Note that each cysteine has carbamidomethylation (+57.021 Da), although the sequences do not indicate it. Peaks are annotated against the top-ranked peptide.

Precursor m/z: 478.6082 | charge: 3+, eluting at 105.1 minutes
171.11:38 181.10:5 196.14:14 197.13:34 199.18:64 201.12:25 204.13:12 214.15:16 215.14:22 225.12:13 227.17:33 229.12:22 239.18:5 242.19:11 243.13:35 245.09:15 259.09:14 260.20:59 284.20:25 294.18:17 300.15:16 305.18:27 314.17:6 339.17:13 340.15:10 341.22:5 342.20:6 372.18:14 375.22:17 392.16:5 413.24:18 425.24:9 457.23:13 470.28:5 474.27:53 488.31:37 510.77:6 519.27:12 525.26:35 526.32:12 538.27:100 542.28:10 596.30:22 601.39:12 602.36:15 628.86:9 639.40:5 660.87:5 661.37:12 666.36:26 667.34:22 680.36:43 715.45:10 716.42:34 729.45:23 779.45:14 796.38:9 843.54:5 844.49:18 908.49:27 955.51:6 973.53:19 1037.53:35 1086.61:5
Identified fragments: none made
Call: not identified

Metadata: Proteins were cut into peptides with trypsin. The spectra were recorded on Q Exactive.